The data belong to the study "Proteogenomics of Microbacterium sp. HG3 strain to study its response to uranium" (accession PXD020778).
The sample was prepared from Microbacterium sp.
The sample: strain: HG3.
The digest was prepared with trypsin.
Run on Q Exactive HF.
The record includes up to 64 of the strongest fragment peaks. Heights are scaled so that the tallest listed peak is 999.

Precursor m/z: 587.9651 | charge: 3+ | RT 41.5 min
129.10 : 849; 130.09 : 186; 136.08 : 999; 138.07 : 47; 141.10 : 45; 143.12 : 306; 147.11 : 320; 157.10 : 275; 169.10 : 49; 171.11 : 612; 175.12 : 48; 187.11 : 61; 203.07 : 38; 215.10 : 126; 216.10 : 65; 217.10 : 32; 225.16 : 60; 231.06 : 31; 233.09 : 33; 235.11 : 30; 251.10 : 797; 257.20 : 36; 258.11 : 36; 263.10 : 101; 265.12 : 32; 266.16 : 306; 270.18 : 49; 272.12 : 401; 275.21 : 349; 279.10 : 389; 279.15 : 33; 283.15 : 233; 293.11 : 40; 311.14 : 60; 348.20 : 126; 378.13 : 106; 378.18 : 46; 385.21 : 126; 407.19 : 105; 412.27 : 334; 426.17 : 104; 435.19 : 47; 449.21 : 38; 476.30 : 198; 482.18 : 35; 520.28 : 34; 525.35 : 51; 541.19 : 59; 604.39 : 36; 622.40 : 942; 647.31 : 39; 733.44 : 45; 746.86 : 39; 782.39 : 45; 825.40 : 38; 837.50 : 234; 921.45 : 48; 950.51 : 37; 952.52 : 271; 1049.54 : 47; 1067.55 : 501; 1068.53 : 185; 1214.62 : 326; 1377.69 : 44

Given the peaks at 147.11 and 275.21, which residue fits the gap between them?
Between the peaks lies a gap of 128.10, matching lysine (K), for which the residue mass is 128.09.

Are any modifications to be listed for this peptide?
Negative.

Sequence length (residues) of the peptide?
Number of residues: 15.

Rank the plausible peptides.
LGVDYFDDSQPLHKK
Estimated probability: 0.99

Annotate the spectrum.
129.10 is y1-H2O | 130.09 is y1-NH3 | 136.08 is imm Y | 143.12 is a2 | 147.11 is y1 | 157.10 is internal GV | 171.11 is b2 | 187.11 is internal VD-CO | 203.07 is internal DS | 215.10 is internal VD | 216.10 is internal SQ | 231.06 is internal DD | 235.11 is internal FD-CO | 251.10 is internal DY-CO | 257.20 is y2-H2O | 263.10 is internal FD | 266.16 is internal HK | 270.18 is b3 | 272.12 is internal GVD | 275.21 is y2 | 279.10 is internal DY | 283.15 is internal YF-CO | 311.14 is internal YF | 348.20 is internal PLH | 378.13 is internal FDD | 385.21 is b4 | 412.27 is y3 | 426.17 is internal DYF | 435.19 is internal GVDY | 476.30 is internal PLHK | 525.35 is y4 | 541.19 is internal DYFD | 622.40 is y5 | 733.44 is y6-NH3 | 746.86 is y12++ | 837.50 is y7 | 952.52 is y8 | 1049.54 is y9-H2O | 1067.55 is y9 | 1214.62 is y10 | 1377.69 is y11